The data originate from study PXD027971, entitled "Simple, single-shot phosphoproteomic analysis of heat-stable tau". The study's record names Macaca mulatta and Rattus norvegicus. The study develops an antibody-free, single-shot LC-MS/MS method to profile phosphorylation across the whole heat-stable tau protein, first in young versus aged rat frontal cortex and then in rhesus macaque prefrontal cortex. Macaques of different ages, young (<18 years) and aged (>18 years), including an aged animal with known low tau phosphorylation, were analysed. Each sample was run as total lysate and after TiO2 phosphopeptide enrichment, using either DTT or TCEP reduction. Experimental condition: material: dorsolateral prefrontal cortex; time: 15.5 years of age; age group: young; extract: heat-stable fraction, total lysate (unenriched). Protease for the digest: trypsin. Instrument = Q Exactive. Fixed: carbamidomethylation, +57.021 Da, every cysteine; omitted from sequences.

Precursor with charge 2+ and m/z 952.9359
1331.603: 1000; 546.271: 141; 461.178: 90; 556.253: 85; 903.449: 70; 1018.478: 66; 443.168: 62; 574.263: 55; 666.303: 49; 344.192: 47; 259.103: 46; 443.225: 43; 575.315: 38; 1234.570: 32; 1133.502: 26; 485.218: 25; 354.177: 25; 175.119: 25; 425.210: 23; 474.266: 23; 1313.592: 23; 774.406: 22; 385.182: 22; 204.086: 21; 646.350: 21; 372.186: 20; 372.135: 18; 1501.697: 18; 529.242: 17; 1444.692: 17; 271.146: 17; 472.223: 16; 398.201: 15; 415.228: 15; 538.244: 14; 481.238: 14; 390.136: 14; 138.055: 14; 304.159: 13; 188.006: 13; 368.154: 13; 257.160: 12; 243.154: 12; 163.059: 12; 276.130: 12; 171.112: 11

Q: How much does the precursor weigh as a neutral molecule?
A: First m/z − 1.00728, then × 2: 1903.857 Da.

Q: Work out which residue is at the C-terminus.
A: Arginine [R].

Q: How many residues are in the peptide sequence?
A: 19 amino acid residues.

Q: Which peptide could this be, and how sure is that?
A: MASGGGIPTDDEQATGLER
Posterior probability: 0.99
Also possible: nothing close

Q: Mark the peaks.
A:
- 175.12: y1+
- 304.16: y2+
- 474.27: y4+
- 575.32: y5+
- 646.35: y6+
- 774.41: y7+
- 903.45: y8+
- 1018.48: y9+
- 1133.50: y10+
- 1331.60: y12+
- 666.30: y12++
- 1444.69: y13+
- 1501.70: y14+
- 461.18: b6+
- 574.26: b7+
- 1313.59: y12-H2O+
- 443.17: b6-H2O+
- 556.25: b7-H2O+
- 546.27: a7+
- 171.11: int(GI)
- 259.10: int(SGGG)